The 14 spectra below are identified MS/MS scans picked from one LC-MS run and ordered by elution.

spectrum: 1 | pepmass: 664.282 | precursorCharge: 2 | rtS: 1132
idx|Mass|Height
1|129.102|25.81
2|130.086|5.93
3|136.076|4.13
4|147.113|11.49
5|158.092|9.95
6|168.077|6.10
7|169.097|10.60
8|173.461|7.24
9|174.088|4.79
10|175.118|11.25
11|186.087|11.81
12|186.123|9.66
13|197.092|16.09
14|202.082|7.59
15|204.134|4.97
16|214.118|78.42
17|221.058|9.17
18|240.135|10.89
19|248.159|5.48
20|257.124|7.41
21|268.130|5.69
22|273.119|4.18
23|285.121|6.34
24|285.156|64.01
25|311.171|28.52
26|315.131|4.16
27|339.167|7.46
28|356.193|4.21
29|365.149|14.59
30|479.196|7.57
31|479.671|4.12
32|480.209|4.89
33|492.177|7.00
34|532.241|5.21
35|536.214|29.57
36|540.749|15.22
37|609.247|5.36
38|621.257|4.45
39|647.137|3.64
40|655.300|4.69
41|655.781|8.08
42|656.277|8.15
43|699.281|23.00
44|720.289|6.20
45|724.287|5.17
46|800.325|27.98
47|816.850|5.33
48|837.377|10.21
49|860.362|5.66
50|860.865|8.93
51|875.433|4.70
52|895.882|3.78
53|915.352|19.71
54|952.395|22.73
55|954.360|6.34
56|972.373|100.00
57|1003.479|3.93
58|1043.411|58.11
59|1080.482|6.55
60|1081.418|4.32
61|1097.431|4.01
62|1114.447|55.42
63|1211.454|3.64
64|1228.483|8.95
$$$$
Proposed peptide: VNAAGDTYGNC[+58.0055]GK
How sure: 90%
Explained peaks:
- 129.102: y1-H2O
- 130.086: y1-NH3
- 136.076: immonium Y
- 147.113: y1
- 158.092: NA-CO internal
- 186.087: NA internal
- 186.123: a2
- 197.092: b2-NH3
- 204.134: y2
- 214.118: b2
- 257.124: NAA internal
- 268.130: b3-NH3
- 285.156: b3
- 315.131: AAGD internal
- 339.167: b4-NH3
- 356.193: b4
- 365.149: y3
- 479.196: y4
- 536.214: y5
- 699.281: y6
- 800.325: y7
- 915.352: y8
- 954.360: y9-H2O
- 972.373: y9
- 1043.411: y10
- 1097.431: y11-NH3
- 1114.447: y11
- 1211.454: y12-NH3
- 1228.483: y12

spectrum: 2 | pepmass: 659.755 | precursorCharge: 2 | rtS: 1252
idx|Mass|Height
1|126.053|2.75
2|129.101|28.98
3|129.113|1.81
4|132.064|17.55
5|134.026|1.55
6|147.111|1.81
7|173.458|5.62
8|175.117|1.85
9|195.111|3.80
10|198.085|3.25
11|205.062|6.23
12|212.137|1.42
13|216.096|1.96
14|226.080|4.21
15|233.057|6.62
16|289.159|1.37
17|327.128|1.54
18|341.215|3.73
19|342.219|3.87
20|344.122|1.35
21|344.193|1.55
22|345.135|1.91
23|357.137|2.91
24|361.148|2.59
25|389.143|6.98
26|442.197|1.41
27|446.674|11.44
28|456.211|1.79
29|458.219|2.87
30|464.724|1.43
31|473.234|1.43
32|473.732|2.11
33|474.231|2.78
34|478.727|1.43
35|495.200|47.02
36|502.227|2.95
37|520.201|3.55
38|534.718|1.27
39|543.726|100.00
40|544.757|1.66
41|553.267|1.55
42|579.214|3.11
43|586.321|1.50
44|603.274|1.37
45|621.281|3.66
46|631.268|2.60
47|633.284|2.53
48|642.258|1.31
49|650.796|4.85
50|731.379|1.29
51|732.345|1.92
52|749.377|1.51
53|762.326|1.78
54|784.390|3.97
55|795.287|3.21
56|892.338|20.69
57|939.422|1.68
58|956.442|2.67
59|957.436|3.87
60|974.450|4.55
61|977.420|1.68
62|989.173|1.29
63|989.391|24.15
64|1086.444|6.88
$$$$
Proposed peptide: C[+58.0055]APPPTDC[+58.0055]EGGR
How sure: 90%
Explained peaks:
- 129.113: immonium R
- 134.026: a1
- 175.117: y1
- 195.111: PP internal
- 205.062: a2
- 233.057: b2
- 289.159: y3
- 389.143: y7-H2O²⁺
- 446.674: y8²⁺
- 495.200: y9²⁺
- 534.718: y10-H2O²⁺
- 543.726: y10²⁺
- 579.214: y5
- 795.287: y7
- 892.338: y8
- 989.391: y9
- 1086.444: y10

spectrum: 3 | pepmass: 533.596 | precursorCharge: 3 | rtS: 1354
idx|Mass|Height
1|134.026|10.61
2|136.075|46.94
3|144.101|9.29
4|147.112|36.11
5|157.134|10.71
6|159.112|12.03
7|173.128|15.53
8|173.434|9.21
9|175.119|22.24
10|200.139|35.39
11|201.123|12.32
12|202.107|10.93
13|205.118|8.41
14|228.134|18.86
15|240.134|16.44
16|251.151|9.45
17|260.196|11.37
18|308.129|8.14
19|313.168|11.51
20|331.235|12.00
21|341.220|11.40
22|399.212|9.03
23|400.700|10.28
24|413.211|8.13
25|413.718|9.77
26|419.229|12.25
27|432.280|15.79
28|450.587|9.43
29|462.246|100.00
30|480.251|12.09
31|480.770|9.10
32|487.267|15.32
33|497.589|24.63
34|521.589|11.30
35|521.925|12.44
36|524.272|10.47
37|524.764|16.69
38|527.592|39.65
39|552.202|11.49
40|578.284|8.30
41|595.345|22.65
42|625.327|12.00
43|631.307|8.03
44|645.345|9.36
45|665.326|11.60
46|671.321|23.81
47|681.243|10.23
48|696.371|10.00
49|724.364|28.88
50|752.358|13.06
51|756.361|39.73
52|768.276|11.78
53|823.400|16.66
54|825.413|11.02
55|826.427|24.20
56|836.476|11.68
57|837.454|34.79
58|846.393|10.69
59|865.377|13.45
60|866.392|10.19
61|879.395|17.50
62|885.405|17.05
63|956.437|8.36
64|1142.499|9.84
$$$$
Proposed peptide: EKAKADAEC[+58.0055]YTALK
How sure: 90%
Explained peaks:
- 136.075: immonium Y
- 147.112: y1
- 240.134: b2-H2O
- 260.196: y2
- 313.168: b6-H2O²⁺
- 331.235: y3
- 413.211: b8-H2O²⁺
- 432.280: y4
- 527.592: precursor-H2O³⁺
- 595.345: y5
- 625.327: b6-H2O
- 671.321: y12²⁺
- 696.371: b7-H2O
- 756.361: y6
- 825.413: b8-H2O
- 885.405: y7
- 956.437: y8
- 1142.499: y10

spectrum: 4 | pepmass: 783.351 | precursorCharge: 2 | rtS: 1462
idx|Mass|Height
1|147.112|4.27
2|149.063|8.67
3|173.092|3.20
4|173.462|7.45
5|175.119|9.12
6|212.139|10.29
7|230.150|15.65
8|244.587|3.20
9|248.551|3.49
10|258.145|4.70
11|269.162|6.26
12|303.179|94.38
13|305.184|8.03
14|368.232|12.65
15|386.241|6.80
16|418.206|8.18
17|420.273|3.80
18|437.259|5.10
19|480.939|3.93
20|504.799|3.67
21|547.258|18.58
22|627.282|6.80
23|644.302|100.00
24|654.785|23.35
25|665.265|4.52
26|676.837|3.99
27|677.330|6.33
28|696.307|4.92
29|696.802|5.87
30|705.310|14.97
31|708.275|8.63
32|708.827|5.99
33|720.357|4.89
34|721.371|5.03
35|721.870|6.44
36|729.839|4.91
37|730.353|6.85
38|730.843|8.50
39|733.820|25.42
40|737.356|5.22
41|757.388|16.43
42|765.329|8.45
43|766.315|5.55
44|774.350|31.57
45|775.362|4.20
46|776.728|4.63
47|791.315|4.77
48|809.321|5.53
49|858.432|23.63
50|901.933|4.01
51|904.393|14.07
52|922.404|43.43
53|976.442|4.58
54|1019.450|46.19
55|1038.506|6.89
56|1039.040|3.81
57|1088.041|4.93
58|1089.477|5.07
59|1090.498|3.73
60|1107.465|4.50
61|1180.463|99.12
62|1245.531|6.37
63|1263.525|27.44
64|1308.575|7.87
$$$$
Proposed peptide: VGTKC[+58.0055]C[+58.0055]TLPEDQR
How sure: 90%
Explained peaks:
- 175.119: y1
- 230.150: a3
- 258.145: b3
- 303.179: y2
- 368.232: b4-H2O
- 386.241: b4
- 418.206: y3
- 547.258: b5
- 627.282: y5-NH3
- 644.302: y5
- 654.785: y10²⁺
- 696.307: b12²⁺
- 696.802: y11-NH3²⁺
- 705.310: y11²⁺
- 708.275: b6
- 733.820: y12²⁺
- 757.388: y6
- 774.350: precursor-H2O²⁺
- 791.315: b7-H2O
- 809.321: b7
- 858.432: y7
- 904.393: b8-H2O
- 922.404: b8
- 1019.450: b9
- 1180.463: y9
- 1245.531: b11-H2O
- 1263.525: b11
- 1308.575: y10

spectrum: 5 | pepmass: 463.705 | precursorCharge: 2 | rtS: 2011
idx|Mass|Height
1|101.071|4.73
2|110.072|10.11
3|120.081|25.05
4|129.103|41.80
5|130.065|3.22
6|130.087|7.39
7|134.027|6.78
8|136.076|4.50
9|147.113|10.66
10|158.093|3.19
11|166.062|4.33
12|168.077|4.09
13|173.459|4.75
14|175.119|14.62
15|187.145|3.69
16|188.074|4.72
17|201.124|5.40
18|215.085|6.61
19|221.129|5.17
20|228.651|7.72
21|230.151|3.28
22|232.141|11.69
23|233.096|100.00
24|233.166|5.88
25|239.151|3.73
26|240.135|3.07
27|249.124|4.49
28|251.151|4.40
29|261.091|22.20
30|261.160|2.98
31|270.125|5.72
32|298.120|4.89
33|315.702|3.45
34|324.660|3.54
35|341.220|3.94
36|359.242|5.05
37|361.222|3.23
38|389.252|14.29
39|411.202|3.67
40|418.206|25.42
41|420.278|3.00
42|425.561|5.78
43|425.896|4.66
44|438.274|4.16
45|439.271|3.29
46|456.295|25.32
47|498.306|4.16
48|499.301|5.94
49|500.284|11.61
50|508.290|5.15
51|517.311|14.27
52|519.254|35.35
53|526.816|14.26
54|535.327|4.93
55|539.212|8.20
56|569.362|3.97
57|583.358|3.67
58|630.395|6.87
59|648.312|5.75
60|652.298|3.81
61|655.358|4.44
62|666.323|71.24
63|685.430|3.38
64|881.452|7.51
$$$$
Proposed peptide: C[+58.0055]VFTGEGR
How sure: 90%
Explained peaks:
- 120.081: immonium F
- 134.027: a1
- 158.093: y1-NH3
- 175.119: y1
- 221.129: FT-CO internal
- 232.141: y2
- 233.096: a2
- 249.124: FT internal
- 261.091: b2
- 324.660: y6-H2O²⁺
- 418.206: y4
- 519.254: y5
- 648.312: y6-H2O
- 666.323: y6

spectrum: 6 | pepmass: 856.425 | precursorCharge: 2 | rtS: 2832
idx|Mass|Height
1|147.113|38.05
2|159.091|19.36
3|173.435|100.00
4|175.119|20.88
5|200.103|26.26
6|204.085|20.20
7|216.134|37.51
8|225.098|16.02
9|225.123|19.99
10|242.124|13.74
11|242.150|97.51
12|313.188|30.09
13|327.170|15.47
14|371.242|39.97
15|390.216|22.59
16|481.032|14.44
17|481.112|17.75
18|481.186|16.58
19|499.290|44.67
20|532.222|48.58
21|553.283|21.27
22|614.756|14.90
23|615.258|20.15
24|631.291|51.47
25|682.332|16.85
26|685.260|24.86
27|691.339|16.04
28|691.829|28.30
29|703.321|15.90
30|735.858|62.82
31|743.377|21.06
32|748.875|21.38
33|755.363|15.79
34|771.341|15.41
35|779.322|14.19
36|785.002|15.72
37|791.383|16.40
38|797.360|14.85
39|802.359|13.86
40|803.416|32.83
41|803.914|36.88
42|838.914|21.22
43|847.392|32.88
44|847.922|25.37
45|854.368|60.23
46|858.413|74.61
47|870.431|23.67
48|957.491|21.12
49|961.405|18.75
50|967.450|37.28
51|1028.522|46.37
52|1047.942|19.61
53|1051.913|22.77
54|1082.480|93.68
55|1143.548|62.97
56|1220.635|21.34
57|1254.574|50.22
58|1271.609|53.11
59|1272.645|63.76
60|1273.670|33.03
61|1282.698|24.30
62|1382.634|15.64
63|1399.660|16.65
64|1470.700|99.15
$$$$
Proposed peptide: LQAQQDAVNIVC[+58.0055]HSK
How sure: 90%
Explained peaks:
- 147.113: y1
- 200.103: QA internal
- 216.134: y2-H2O
- 225.098: HS internal
- 225.123: b2-NH3
- 242.150: b2
- 313.188: b3
- 532.222: y4
- 631.291: y5
- 691.339: y12-H2O²⁺
- 691.829: y12-NH3²⁺
- 735.858: y13²⁺
- 755.363: b7
- 791.383: y14-NH3²⁺
- 847.922: precursor-NH3²⁺
- 858.413: y7
- 957.491: y8
- 1028.522: y9
- 1143.548: y10
- 1254.574: y11-NH3
- 1271.609: y11
- 1382.634: y12-NH3
- 1399.660: y12
- 1470.700: y13

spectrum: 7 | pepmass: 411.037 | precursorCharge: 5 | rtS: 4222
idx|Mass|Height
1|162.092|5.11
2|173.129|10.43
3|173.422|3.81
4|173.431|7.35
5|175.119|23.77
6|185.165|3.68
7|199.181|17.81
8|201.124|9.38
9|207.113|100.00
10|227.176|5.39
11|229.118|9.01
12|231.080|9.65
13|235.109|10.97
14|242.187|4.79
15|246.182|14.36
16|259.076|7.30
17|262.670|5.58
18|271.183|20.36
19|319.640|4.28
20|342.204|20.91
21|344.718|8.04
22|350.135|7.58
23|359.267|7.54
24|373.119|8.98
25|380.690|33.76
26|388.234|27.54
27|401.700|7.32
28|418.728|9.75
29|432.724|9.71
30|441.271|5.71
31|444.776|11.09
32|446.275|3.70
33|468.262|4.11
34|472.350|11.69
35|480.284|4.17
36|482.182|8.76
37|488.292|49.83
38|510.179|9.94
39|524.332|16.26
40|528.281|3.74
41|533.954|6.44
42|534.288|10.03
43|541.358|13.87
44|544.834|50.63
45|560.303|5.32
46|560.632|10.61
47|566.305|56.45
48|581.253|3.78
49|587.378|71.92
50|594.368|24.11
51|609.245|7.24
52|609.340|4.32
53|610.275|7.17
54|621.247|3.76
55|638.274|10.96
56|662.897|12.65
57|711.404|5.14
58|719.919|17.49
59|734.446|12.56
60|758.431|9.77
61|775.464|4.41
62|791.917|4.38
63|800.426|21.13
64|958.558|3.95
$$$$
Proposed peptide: IIKPC[+58.0055]NHVLSLSFPIRR
How sure: 90%
Explained peaks:
- 173.129: LS-CO internal
- 175.119: y1
- 199.181: a2
- 201.124: LS internal
- 207.113: SF-CO internal
- 227.176: b2
- 231.080: PC[+58.0055]-CO internal
- 235.109: SF internal
- 242.187: IK internal
- 259.076: PC[+58.0055] internal
- 262.670: y4-NH3²⁺
- 271.183: y4²⁺
- 344.718: y5²⁺
- 373.119: PC[+58.0055]N internal
- 388.234: y6²⁺
- 432.724: b7²⁺
- 444.776: y7²⁺
- 480.284: y12³⁺
- 488.292: y8²⁺
- 510.179: PC[+58.0055]NH internal
- 524.332: y4-NH3
- 533.954: y13³⁺
- 534.288: y13³⁺ M+1
- 541.358: y4
- 544.834: y9²⁺
- 566.305: y14³⁺
- 594.368: y10²⁺
- 609.245: PC[+58.0055]NHV internal
- 662.897: y11²⁺
- 711.404: y12-NH3²⁺
- 719.919: y12²⁺
- 758.431: y6-NH3
- 775.464: y6
- 791.917: y13-NH3²⁺
- 800.426: y13²⁺
- 958.558: y8-NH3

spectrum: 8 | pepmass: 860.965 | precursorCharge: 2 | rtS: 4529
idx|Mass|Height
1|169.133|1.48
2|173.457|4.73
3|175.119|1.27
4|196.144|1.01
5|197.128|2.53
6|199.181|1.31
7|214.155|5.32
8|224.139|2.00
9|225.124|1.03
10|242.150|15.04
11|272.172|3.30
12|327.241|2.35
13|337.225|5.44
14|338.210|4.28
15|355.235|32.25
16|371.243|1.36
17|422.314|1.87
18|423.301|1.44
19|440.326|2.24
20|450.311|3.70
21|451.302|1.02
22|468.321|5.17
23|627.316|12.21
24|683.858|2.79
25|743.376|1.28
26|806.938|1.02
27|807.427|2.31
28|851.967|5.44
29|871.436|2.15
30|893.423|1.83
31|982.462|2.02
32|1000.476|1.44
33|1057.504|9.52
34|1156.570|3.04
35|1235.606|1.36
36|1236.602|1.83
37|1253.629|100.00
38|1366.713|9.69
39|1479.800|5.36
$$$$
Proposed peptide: QLLIPVGEQNEEVPR
How sure: 99%
Explained peaks:
- 169.133: PV-CO internal
- 175.119: y1
- 197.128: PV internal
- 214.155: a2
- 224.139: b2-H2O
- 225.124: b2-NH3
- 242.150: b2
- 272.172: y2
- 327.241: a3
- 337.225: b3-H2O
- 338.210: b3-NH3
- 355.235: b3
- 371.243: y3
- 423.301: LIPV internal
- 440.326: a4
- 450.311: b4-H2O
- 451.302: b4-NH3
- 468.321: b4
- 627.316: y11²⁺
- 683.858: y12²⁺
- 743.376: y6
- 851.967: precursor-H2O²⁺
- 871.436: y7
- 982.462: y8-H2O
- 1000.476: y8
- 1057.504: y9
- 1156.570: y10
- 1235.606: y11-H2O
- 1236.602: y11-NH3
- 1253.629: y11
- 1366.713: y12
- 1479.800: y13

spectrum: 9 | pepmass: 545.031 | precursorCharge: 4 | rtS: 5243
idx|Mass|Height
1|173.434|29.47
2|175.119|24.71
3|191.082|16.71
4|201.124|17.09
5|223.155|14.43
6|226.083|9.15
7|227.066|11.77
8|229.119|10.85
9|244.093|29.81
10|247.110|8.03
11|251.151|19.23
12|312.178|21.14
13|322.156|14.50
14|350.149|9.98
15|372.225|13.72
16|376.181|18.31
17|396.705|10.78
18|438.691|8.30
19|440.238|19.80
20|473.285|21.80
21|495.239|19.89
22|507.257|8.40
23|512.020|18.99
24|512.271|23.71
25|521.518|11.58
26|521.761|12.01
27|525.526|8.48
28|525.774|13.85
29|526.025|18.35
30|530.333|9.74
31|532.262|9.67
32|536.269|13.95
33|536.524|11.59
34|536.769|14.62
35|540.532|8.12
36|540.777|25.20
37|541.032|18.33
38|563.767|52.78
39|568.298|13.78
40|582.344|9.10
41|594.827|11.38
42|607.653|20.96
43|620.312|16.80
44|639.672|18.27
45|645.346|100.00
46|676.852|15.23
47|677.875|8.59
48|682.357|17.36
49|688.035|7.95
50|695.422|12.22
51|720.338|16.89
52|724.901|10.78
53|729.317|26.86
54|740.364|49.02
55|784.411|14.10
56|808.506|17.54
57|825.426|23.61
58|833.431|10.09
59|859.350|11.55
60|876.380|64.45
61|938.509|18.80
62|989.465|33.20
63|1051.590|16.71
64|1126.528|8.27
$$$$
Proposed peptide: DQLRPSQLLHLFC[+58.0055]QQHR
How sure: 90%
Explained peaks:
- 175.119: y1
- 223.155: LH-CO internal
- 226.083: b2-H2O
- 227.066: b2-NH3
- 244.093: b2
- 251.151: LH internal
- 312.178: y2
- 376.181: y8³⁺
- 438.691: y6²⁺
- 440.238: y3
- 495.239: y7²⁺
- 540.532: precursor-H2O⁴⁺
- 540.777: precursor-NH3⁴⁺
- 541.032: precursor-NH3⁴⁺ M+1
- 563.767: y8²⁺
- 568.298: y4
- 594.827: b10²⁺
- 607.653: y14³⁺
- 620.312: y9²⁺
- 645.346: y15³⁺
- 676.852: y10²⁺
- 688.035: y16³⁺
- 724.901: b12²⁺
- 729.317: y5
- 784.411: y12²⁺
- 825.426: b7
- 859.350: y6-NH3
- 876.380: y6
- 938.509: b8
- 989.465: y7
- 1051.590: b9
- 1126.528: y8

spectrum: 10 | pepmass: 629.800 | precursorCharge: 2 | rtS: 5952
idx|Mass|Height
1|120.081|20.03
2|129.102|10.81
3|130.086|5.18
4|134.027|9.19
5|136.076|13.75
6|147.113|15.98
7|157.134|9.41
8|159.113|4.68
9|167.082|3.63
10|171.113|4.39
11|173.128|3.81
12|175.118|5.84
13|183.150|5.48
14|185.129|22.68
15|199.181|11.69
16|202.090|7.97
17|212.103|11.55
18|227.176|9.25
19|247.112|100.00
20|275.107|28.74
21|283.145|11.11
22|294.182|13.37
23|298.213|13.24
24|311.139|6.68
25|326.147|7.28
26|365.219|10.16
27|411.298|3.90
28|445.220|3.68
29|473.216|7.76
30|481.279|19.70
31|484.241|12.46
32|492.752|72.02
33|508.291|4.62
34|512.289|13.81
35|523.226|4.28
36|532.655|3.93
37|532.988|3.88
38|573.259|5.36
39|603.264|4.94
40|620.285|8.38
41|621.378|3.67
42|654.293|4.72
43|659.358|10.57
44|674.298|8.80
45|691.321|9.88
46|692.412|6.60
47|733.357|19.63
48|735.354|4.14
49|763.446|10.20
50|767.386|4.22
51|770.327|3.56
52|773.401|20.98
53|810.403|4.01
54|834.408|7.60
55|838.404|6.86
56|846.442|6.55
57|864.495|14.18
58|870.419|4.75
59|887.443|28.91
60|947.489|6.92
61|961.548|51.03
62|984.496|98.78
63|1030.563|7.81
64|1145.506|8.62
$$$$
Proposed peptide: IC[+58.0055]PNNFFAFK
How sure: 90%
Explained peaks:
- 120.081: immonium F
- 129.102: y1-H2O
- 130.086: y1-NH3
- 147.113: y1
- 212.103: PN internal
- 247.112: a2
- 275.107: b2
- 294.182: y2
- 326.147: PNN internal
- 365.219: y3
- 473.216: PNNF internal
- 484.241: y8-NH3²⁺
- 492.752: y8²⁺
- 512.289: y4
- 523.226: NNFF internal
- 573.259: y9²⁺
- 620.285: PNNFF internal
- 659.358: y5
- 691.321: PNNFFA internal
- 773.401: y6
- 870.419: y7-NH3
- 887.443: y7
- 984.496: y8
- 1145.506: y9

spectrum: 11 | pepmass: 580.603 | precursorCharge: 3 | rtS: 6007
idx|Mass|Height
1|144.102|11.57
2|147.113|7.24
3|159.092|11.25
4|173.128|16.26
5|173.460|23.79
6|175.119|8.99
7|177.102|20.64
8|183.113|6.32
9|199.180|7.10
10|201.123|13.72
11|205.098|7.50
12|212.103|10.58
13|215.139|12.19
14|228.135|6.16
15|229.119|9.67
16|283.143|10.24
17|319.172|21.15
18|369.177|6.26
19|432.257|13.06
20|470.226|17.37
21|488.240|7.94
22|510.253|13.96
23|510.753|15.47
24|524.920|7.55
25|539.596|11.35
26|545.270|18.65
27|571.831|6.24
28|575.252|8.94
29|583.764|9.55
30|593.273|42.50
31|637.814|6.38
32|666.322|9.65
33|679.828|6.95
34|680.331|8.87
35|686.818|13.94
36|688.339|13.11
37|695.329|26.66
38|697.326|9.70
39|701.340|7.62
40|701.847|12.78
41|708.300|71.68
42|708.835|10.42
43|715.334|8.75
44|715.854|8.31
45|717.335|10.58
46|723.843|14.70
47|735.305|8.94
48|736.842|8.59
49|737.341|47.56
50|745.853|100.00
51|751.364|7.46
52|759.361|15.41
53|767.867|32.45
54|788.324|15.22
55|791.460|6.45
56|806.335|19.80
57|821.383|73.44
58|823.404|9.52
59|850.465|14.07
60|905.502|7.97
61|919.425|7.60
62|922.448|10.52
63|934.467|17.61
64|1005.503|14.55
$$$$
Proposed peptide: GFGTDEQAIIDC[+58.0055]LGSR
How sure: 90%
Explained peaks:
- 175.119: y1
- 177.102: a2
- 205.098: b2
- 319.172: y3
- 432.257: y4
- 593.273: y5
- 708.300: y6
- 735.305: b7
- 788.324: b8-H2O
- 806.335: b8
- 821.383: y7
- 919.425: b9
- 934.467: y8
- 1005.503: y9

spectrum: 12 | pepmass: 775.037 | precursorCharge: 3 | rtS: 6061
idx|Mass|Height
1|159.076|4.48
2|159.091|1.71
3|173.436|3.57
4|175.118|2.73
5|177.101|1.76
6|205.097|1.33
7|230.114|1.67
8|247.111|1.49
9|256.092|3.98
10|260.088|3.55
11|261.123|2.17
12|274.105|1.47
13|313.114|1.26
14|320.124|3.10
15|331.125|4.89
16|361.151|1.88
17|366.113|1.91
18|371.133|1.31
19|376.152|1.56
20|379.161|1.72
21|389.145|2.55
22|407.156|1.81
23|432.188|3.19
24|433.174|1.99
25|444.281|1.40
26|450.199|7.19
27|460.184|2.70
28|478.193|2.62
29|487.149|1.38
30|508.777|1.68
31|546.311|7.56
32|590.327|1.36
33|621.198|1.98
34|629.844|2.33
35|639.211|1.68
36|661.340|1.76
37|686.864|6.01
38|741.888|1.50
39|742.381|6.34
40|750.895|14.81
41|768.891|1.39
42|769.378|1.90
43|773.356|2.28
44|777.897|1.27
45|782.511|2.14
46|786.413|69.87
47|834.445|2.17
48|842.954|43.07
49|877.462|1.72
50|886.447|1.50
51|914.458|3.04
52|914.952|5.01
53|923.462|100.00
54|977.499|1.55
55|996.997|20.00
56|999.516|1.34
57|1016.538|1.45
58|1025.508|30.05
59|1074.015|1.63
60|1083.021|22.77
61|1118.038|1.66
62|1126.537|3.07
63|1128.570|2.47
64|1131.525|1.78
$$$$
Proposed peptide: ASDGFC[+58.0055]IAQNIELIEDSQRR
How sure: 90%
Explained peaks:
- 159.076: b2
- 175.118: y1
- 177.101: GF-CO internal
- 205.097: GF internal
- 256.092: b3-H2O
- 260.088: SDG internal
- 274.105: b3
- 313.114: b4-H2O
- 320.124: DGF internal
- 331.125: b4
- 366.113: GFC[+58.0055] internal
- 407.156: SDGF internal
- 450.199: a5
- 460.184: b5-H2O
- 478.193: b5
- 508.777: y8²⁺
- 546.311: y4
- 621.198: b6-H2O
- 629.844: y10²⁺
- 639.211: b6
- 661.340: y5
- 686.864: y11²⁺
- 741.888: y12-H2O²⁺
- 742.381: y12-NH3²⁺
- 750.895: y12²⁺
- 773.356: y6-NH3
- 777.897: y13-NH3²⁺
- 786.413: y13²⁺
- 834.445: y14-NH3²⁺
- 842.954: y14²⁺
- 886.447: y7-NH3
- 914.458: y15-H2O²⁺
- 914.952: y15-NH3²⁺
- 923.462: y15²⁺
- 996.997: y16²⁺
- 999.516: y8-NH3
- 1025.508: y17²⁺
- 1074.015: y18-H2O²⁺
- 1083.021: y18²⁺
- 1126.537: y19²⁺
- 1128.570: y9-NH3

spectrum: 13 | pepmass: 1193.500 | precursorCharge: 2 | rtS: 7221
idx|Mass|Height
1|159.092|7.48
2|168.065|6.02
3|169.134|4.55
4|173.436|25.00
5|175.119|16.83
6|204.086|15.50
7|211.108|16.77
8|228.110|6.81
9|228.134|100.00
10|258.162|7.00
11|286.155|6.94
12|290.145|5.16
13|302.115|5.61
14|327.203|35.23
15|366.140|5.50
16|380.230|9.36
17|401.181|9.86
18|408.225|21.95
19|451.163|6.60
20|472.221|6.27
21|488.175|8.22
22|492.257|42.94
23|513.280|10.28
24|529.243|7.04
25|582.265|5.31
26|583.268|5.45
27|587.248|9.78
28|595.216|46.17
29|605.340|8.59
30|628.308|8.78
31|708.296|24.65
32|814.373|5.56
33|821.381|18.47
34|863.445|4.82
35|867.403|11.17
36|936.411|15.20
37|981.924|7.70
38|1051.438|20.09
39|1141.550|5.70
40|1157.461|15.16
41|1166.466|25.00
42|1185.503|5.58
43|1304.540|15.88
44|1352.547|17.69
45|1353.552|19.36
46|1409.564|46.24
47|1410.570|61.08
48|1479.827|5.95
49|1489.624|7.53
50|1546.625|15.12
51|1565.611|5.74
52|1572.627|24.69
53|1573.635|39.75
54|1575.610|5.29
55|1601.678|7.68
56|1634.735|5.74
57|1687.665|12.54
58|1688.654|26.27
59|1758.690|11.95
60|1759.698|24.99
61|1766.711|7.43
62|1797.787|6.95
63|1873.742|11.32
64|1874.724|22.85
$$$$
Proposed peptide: VQVWDADYGWDDDLLGSC[+58.0055]DR
How sure: 90%
Explained peaks:
- 159.092: immonium W
- 175.119: y1
- 211.108: b2-NH3
- 228.134: b2
- 258.162: VW-CO internal
- 286.155: VW internal
- 290.145: y2
- 302.115: WD internal
- 327.203: b3
- 401.181: VWD internal
- 451.163: y3
- 472.221: VWDA internal
- 488.175: WDAD internal
- 513.280: b4
- 529.243: QVWD internal
- 595.216: y5
- 628.308: b5
- 708.296: y6
- 814.373: b7
- 821.381: y7
- 936.411: y8
- 1051.438: y9
- 1166.466: y10
- 1352.547: y11
- 1353.552: y11 M+1
- 1409.564: y12
- 1410.570: y12 M+1
- 1565.611: b13
- 1572.627: y13
- 1573.635: y13 M+1
- 1687.665: y14
- 1758.690: y15
- 1759.698: y15 M+1
- 1873.742: y16
- 1874.724: y16 M+1

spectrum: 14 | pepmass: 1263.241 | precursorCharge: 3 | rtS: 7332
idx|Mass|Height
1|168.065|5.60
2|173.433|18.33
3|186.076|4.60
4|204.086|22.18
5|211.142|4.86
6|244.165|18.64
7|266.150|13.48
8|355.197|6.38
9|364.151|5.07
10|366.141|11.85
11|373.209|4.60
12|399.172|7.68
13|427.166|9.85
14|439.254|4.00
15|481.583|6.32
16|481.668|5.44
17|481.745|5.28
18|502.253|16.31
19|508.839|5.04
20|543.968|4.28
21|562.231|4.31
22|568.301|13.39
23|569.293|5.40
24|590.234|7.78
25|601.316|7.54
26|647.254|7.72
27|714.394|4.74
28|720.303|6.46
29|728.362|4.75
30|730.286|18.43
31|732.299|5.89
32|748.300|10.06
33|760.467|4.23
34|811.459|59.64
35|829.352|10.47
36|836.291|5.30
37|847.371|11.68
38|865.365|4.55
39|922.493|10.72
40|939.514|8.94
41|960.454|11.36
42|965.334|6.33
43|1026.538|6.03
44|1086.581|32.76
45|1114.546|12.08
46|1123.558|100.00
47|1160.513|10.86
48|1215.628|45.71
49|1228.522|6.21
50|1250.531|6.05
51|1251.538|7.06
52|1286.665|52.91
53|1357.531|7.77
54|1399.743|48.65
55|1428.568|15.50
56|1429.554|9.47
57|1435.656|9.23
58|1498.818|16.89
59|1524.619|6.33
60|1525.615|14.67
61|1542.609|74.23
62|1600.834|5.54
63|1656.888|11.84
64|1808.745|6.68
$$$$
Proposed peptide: YEATLEKC[+58.0055]C[+58.0055]AEANPPAC[+58.0055]YGTVLAEFQPLVEEPK
How sure: 90%
Explained peaks:
- 211.142: PL internal
- 244.165: y2
- 266.150: PPA internal
- 355.197: y3-H2O
- 364.151: b3
- 373.209: y3
- 427.166: PPAC[+58.0055] internal
- 439.254: PLVE internal
- 502.253: y4
- 568.301: PLVEE internal
- 590.234: PPAC[+58.0055]Y internal
- 601.316: y5
- 647.254: PPAC[+58.0055]YG internal
- 811.459: y7
- 922.493: y8-NH3
- 939.514: y8
- 1086.581: y9
- 1114.546: y20-H2O²⁺
- 1123.558: y20²⁺
- 1215.628: y10
- 1251.538: b22²⁺
- 1286.665: y11
- 1357.531: b11
- 1399.743: y12
- 1428.568: b12
- 1429.554: b12 M+1
- 1498.818: y13
- 1542.609: b13
- 1656.888: y15

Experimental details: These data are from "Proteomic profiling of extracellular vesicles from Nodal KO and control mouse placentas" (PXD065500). The specimen is from Mus musculus. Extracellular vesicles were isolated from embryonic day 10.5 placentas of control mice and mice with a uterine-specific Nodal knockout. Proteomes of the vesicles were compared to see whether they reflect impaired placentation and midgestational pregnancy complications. Sample details: material: placental extracellular vesicles; time: embryonic day 10.5; extract: size exclusion chromatography EVs, gel band. Proteolysis was carried out with trypsin. MS used: Orbitrap Fusion.